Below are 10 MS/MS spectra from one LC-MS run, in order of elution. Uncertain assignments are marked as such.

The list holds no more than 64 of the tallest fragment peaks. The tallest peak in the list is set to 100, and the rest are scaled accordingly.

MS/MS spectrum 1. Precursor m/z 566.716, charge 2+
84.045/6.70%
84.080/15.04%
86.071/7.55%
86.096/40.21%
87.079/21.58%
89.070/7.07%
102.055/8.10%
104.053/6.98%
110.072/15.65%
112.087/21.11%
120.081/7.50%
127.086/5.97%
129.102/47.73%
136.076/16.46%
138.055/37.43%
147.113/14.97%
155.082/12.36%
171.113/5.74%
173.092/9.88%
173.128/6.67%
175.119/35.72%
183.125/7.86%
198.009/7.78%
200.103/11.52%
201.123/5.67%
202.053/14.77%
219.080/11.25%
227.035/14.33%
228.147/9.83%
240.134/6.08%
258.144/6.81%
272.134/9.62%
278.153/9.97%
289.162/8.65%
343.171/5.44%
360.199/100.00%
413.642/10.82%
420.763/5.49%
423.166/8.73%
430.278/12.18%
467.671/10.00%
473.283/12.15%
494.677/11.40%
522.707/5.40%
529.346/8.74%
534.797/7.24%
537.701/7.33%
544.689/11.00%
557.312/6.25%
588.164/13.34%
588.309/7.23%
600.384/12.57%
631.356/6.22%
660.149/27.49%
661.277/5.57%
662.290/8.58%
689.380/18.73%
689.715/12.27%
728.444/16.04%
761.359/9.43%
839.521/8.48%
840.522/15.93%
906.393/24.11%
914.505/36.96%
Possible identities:
- AQYEDIANR and an iron(III) ion in place of three protons (+52.911 Da), position not fixed by the fragments (very likely)
What each peak is: 175.119 y(1) +R; 289.162 y(2) +N; 360.199 y(3) +A; 473.283 y(4) +I; 588.309 y(5) +D; 200.103 b(2) +AQ; 660.149 b(5) +YE(+52.91)D; 272.134 y(2)-NH3; 343.171 y(3)-NH3; 84.045 immonium Q-NH3; 86.096 immonium L/I; 112.087 immonium R-NH3; 136.076 immonium Y

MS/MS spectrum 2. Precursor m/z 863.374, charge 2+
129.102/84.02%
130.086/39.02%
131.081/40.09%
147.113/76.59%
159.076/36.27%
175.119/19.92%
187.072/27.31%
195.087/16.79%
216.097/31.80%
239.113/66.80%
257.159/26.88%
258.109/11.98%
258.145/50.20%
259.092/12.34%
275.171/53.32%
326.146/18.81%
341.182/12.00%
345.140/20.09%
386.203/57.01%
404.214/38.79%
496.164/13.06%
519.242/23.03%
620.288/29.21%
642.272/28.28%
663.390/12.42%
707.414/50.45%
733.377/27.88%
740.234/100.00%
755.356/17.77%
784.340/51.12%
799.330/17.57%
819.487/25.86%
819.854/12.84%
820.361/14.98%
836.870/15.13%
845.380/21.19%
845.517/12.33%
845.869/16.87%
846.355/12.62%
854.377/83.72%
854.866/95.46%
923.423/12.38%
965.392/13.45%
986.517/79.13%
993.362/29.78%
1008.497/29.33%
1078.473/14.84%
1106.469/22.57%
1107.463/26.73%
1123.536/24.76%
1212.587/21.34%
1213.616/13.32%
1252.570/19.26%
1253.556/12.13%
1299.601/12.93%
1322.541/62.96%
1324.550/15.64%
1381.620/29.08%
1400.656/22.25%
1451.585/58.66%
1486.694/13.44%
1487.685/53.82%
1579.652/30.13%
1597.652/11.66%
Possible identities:
- SAGEEEDGPVLTDEQK with a sodium ion in place of a proton (+21.982 Da); the site is not settled (very likely)
Taxon: Homo sapiens
What each peak is: 147.113 y(1) +K; 275.171 y(2) +Q; 404.214 y(3) +E; 519.242 y(4) +D; 620.288 y(5) +T; 733.377 y(6) +L; 986.517 y(9) +GPV; 1123.536 y(10) +D(+21.98); 1252.570 y(11) +E; 1381.620 y(12) +E; 784.340 y(14)^2 +GE; 819.854 y(15)^2 +A; 159.076 b(2) +SA; 216.097 b(3) +G; 345.140 b(4) +E; 740.234 b(7) +EED(+21.98); 993.362 b(10) +GPV; 1106.469 b(11) +L; 1322.541 b(13) +TD; 1451.585 b(14) +E; 1579.652 b(15) +Q; 129.102 y(1)-H2O; 130.086 y(1)-NH3; 257.159 y(2)-H2O; 258.145 y(2)-NH3; 386.203 y(3)-H2O; 131.081 a(2); 1078.473 a(11); 854.377 prec-H2O^2; 854.866 prec-NH3^2; 187.072 GE internal; 258.109 EQ internal; 259.092 EE internal; 820.361 y(15)^2 iso1

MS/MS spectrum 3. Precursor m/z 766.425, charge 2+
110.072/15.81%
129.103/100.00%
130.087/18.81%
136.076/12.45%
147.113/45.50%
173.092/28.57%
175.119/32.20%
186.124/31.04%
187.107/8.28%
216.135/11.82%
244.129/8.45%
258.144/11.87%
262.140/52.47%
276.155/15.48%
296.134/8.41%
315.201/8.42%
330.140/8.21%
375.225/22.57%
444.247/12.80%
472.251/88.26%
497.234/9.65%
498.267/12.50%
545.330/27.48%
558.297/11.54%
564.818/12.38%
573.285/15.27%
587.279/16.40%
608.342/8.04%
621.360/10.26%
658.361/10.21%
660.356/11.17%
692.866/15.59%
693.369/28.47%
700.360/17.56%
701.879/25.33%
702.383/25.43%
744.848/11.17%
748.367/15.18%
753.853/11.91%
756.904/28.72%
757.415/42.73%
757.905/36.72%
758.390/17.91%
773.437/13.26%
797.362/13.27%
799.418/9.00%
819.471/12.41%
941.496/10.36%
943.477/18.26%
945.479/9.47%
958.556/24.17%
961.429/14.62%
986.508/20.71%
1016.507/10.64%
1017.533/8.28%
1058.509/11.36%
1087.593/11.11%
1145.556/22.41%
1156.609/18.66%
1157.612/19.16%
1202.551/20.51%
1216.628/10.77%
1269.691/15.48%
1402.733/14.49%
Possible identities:
- KSVEEGKIDGIIDK selected as M+1 (near certain)
Modified residues: none
Taxon: Homo sapiens
What each peak is: 147.113 y(1) +K; 262.140 y(2) +D; 375.225 y(3) +I; 545.330 y(5) +GI; 660.356 y(6) +D; 773.437 y(7) +I; 958.556 y(9) +GK; 1087.593 y(10) +E; 1216.628 y(11) +E; 658.361 y(12)^2 +V; 1402.733 y(13) +S; 701.879 y(13)^2; 216.135 b(2) +KS; 315.201 b(3) +V; 444.247 b(4) +E; 573.285 b(5) +E; 758.390 b(7) +GK; 986.508 b(9) +ID; 1156.609 b(11) +GI; 1269.691 b(12) +I; 692.866 b(13)^2 +D; 129.103 y(1)-H2O; 130.087 y(1)-NH3; 244.129 y(2)-H2O; 693.369 y(13)-NH3^2; 756.904 prec-H2O^2; 757.415 prec-NH3^2; 186.124 GK internal; 187.107 SV internal; 702.383 y(13)^2 iso1; 1157.612 b(11) iso1

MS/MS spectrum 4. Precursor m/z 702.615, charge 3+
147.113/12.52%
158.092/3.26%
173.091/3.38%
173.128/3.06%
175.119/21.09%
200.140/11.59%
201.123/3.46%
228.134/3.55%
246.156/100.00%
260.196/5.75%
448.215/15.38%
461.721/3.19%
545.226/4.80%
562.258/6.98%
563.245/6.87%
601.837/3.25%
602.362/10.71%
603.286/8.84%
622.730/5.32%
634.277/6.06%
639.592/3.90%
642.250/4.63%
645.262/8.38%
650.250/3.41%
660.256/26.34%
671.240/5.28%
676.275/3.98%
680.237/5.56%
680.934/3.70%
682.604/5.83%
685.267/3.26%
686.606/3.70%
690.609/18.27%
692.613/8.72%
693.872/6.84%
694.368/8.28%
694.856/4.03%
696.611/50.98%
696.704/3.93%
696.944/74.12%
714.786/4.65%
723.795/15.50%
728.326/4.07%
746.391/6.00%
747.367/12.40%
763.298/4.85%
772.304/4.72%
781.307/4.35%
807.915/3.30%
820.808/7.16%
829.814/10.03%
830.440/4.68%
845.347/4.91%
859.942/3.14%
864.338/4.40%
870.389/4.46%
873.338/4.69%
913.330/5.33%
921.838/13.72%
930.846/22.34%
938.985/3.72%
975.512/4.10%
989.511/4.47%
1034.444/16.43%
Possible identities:
- GDRSEDFGVNEDLADSDAR with a calcium ion in place of two protons (+37.947 Da); the site is not settled (very likely)
Taxon: Homo sapiens
What each peak is: 175.119 y(1) +R; 246.156 y(2) +A; 448.215 y(4) +SD; 563.245 y(5) +D; 634.277 y(6) +A; 747.367 y(7) +L; 650.250 y(12)^2; 723.795 y(13)^2 +F; 781.307 y(14)^2 +D; 645.262 y(17)^3 +RSE; 545.226 b(5); 660.256 b(6) +D; 864.338 b(8) +FG; 680.237 b(12)^2; 772.304 b(14)^2 +LA; 829.814 b(15)^2 +D; 873.338 b(16)^2 +S; 930.846 b(17)^2 +D; 158.092 y(1)-NH3; 714.786 y(13)-H2O^2; 642.250 b(6)-H2O; 671.240 b(12)-H2O^2; 763.298 b(14)-H2O^2; 820.808 b(15)-H2O^2; 921.838 b(17)-H2O^2; 696.611 prec-H2O^3; 696.944 prec-NH3^3

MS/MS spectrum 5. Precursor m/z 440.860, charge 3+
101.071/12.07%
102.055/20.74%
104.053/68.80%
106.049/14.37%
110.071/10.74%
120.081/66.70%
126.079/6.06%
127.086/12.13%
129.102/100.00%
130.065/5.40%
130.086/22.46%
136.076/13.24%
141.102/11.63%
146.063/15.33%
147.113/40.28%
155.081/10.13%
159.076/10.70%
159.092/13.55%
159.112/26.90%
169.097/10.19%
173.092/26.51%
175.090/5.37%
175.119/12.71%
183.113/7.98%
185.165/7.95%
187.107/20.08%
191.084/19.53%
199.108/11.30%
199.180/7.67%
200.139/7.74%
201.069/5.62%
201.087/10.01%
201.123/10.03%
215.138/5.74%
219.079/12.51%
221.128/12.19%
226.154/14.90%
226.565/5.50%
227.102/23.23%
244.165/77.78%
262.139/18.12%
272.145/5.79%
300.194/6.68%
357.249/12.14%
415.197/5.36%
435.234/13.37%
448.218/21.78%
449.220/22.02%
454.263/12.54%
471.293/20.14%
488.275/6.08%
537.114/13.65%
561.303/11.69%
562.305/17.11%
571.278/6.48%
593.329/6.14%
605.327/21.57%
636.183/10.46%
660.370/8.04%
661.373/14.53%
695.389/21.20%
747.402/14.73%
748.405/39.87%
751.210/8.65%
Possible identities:
- AEGPEVDVNLPK plus an iron(III) ion in place of three protons (+52.911 Da), site not determined (very likely)
What each peak is: 147.113 y(1) +K; 244.165 y(2) +P; 357.249 y(3) +L; 471.293 y(4) +N; 201.087 b(2) +AE; 537.114 b(5) +GPE(+52.91); 636.183 b(6) +V; 751.210 b(7) +D; 129.102 y(1)-H2O; 130.086 y(1)-NH3; 226.154 y(2)-H2O; 454.263 y(4)-NH3; 173.092 a(2); 102.055 immonium E

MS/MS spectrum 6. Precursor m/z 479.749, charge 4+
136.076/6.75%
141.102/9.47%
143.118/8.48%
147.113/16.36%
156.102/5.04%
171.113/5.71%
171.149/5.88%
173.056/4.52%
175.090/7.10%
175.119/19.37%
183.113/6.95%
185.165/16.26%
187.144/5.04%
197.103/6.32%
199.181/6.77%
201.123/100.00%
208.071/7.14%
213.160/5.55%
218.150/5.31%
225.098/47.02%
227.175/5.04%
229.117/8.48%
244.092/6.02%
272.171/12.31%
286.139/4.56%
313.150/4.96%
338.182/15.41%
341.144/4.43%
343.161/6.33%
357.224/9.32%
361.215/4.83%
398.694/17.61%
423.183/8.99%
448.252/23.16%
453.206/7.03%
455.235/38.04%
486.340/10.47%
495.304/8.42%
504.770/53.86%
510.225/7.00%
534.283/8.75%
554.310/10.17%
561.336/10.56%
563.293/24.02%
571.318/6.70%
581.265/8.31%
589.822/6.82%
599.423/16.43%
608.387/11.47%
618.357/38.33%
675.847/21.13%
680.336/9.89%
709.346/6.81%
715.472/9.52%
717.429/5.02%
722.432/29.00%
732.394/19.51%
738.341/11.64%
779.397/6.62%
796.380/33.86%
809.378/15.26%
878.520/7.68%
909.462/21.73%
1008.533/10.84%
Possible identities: unidentified

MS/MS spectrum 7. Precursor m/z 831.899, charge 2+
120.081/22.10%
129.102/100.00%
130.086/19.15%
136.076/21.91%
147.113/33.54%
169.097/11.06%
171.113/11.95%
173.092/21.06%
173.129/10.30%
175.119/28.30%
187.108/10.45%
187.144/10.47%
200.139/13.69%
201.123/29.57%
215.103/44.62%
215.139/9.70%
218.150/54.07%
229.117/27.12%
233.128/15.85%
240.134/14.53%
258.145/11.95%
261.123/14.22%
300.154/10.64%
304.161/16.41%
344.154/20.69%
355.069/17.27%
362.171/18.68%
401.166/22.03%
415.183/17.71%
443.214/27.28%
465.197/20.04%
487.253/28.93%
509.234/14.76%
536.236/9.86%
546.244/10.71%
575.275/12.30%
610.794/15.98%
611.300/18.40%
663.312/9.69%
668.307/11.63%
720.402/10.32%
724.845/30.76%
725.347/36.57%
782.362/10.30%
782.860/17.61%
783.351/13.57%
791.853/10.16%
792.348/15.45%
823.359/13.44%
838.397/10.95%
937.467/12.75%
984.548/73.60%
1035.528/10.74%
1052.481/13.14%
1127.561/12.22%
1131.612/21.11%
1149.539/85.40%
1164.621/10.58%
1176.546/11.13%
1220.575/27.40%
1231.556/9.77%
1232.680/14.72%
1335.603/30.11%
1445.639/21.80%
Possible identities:
- VDIDAPDVSIEGPDAK and a sodium ion in place of a proton (+21.982 Da), position not fixed by the fragments (very likely)
Taxon: Homo sapiens
What each peak is: 147.113 y(1) +K; 218.150 y(2) +A; 487.253 y(5) +GPD; 838.397 y(8) +SIE(+21.98); 937.467 y(9) +V; 1052.481 y(10) +D; 1149.539 y(11) +P; 575.275 y(11)^2; 1220.575 y(12) +A; 610.794 y(12)^2; 1335.603 y(13) +D; 668.307 y(13)^2; 724.845 y(14)^2 +I; 782.362 y(15)^2 +D; 215.103 b(2) +VD; 443.214 b(4) +ID; 611.300 b(6) +AP; 1176.546 b(11); 1445.639 b(14) +GPD; 129.102 y(1)-H2O; 130.086 y(1)-NH3; 200.139 y(2)-H2O; 201.123 y(2)-NH3; 187.108 a(2); 169.097 AP internal; 229.117 DI internal; 300.154 IDA internal; 415.183 DIDA internal; 725.347 y(14)^2 iso1; 782.860 y(15)^2 iso1

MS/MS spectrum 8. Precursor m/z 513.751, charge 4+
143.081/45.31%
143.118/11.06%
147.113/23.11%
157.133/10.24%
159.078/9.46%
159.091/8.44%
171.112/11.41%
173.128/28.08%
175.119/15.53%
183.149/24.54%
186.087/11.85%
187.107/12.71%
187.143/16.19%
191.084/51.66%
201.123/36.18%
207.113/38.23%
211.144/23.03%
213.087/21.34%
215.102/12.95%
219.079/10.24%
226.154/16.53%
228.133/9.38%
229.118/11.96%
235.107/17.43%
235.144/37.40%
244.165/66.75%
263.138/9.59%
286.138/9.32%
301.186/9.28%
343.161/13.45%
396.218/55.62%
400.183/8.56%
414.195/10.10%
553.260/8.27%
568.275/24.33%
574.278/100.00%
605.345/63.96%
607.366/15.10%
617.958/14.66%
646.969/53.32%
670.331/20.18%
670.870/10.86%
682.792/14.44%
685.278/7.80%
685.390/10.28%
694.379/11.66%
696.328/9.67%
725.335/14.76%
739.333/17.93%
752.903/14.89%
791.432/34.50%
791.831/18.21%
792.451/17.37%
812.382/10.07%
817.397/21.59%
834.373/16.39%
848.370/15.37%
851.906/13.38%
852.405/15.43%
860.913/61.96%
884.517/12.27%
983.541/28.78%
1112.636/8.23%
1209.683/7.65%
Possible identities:
- ISMPGFKGEGPEVDVNLPK plus a calcium ion in place of two protons (+37.947 Da), site not determined (very likely)
Taxon: Homo sapiens
What each peak is: 147.113 y(1) +K; 244.165 y(2) +P; 685.390 y(6); 553.260 y(10)^2; 812.382 y(15)^2; 860.913 y(16)^2 +P; 574.278 y(16)^3; 617.958 y(17)^3 +M; 646.969 y(18)^3 +S; 201.123 b(2) +IS; 848.370 b(16)^2; 226.154 y(2)-H2O; 851.906 y(16)-H2O^2; 852.405 y(16)-NH3^2; 173.128 a(2)

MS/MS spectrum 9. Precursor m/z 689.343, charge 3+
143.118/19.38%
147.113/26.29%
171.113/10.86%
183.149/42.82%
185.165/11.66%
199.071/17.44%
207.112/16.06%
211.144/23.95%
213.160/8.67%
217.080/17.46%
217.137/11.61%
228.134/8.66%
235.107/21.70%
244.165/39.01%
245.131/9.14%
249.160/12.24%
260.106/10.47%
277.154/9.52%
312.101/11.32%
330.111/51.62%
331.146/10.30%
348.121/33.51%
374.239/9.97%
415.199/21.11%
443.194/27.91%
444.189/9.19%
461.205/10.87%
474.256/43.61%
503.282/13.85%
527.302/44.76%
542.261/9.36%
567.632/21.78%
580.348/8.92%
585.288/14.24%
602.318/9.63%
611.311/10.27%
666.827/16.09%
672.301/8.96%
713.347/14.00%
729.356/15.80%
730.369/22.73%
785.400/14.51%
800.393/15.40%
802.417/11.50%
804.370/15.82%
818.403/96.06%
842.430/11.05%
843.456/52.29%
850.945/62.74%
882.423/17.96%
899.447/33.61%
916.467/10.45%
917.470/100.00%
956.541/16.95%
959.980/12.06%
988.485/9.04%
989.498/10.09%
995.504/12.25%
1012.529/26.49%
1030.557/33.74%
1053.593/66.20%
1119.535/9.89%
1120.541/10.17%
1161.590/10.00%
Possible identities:
- FSMPSLKGEGPEVDVNLPK with a sodium ion in place of a proton (+21.982 Da); the site is not settled (toss-up)
What each peak is: 147.113 y(1) +K; 244.165 y(2) +P; 802.417 y(15)^2; 850.945 y(16)^2 +P; 567.632 y(16)^3; 916.467 y(17)^2 +M; 611.311 y(17)^3; 959.980 y(18)^2 +S; 235.107 b(2) +FS; 917.470 y(8)-H2O; 842.430 y(16)-NH3^2; 207.112 a(2)

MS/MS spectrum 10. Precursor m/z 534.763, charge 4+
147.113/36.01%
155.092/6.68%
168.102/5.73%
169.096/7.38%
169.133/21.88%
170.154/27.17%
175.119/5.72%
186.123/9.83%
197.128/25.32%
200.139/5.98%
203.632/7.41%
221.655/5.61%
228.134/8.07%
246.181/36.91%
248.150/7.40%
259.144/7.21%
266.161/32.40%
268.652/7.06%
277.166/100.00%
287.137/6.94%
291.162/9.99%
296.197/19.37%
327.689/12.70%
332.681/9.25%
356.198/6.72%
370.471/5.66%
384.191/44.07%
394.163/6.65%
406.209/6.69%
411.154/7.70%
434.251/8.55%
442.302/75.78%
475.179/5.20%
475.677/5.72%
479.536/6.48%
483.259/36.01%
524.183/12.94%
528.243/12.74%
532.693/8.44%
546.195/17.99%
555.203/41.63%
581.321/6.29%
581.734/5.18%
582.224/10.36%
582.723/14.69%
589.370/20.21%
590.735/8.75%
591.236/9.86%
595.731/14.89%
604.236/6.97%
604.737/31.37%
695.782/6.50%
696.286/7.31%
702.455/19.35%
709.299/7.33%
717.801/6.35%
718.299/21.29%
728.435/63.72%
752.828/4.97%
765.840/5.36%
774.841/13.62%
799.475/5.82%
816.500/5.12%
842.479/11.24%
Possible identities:
- HKPAFTEEDVLNIFPVVK with an iron(III) ion in place of three protons (+52.911 Da); the site is not settled (very likely)
What each peak is: 147.113 y(1) +K; 246.181 y(2) +V; 442.302 y(4) +PV; 221.655 y(4)^2; 589.370 y(5) +F; 702.455 y(6) +I; 816.500 y(7) +N; 266.161 b(2) +HK; 434.251 b(4) +PA; 581.321 b(5) +F; 291.162 b(5)^2; 406.209 b(7)^2 +TE; 604.236 b(10)^2 +ED(+52.91)V; 717.801 b(12)^2 +LN; 799.475 y(7)-NH3; 248.150 b(2)-H2O; 332.681 b(6)-H2O^2; 296.197 PVV internal

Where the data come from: Organisms in this study: Homo sapiens and Mus musculus. The peptides result from digestion with trypsin. The data come from Q Exactive.